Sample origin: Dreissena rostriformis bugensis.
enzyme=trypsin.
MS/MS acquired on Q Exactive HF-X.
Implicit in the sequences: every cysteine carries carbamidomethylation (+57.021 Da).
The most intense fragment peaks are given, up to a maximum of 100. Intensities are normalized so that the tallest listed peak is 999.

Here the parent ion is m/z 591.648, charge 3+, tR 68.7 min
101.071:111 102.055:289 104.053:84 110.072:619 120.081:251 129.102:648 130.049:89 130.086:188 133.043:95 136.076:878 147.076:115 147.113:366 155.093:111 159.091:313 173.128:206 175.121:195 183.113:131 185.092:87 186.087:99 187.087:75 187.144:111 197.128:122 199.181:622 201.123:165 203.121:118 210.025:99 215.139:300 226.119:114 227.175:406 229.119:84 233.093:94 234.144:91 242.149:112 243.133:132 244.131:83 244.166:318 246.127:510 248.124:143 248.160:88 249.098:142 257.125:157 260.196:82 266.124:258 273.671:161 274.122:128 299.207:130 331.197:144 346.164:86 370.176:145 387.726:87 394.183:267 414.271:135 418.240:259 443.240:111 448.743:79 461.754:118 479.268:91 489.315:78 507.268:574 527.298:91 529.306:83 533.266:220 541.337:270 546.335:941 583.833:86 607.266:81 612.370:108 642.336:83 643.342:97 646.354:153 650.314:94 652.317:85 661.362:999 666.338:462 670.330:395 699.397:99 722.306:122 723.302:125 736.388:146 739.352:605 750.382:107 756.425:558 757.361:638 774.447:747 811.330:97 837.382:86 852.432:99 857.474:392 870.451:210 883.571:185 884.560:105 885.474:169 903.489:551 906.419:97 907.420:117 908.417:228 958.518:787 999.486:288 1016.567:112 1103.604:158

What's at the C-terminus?
K, that is, lysine.

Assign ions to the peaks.
y1 +K 147.113; y4 +SVR 489.315; y5 +G 546.335; y5++ 273.671; y6 +D 661.362; y7 +L 774.447; y7++ 387.726; y8 +E 903.489; y9 +L 1016.567; y10 +S 1103.604; b2 +HQ 266.124; b4 +GA 394.183; b5 +L 507.268; b6 +Y 670.330; b7 +S 757.361; b8 +L 870.451; b9 +E 999.486; y1-H2O 129.102; y1-NH3 130.086; y5-NH3 529.306; y8-H2O 885.474; y8-H2O++ 443.240; b2-NH3 249.098; b6-H2O 652.317; b7-H2O 739.352; b7-H2O++ 370.176; b8-H2O 852.432; a5 479.268; a6 642.336; int. SL-CO 173.128; int. SL-H2O 183.113; int. QG 186.087; int. SL 201.123; int. LE-CO 215.139; int. GSV-H2O 226.119; int. LD 229.119; int. GAL 242.149; int. LE 243.133; int. GSV 244.131; int. QGA 257.125; Imm-Q 101.071; Imm-E 102.055; Imm-H 110.072; Imm-Y 136.076

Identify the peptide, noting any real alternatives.
HQGALYSLELDGSVRK
How sure: confident
Close rivals: none

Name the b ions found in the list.
b2, b4, b5, b6, b7, b8 and b9.

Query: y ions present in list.
y1, y4, y5, y6, y7, y8, y9 and y10.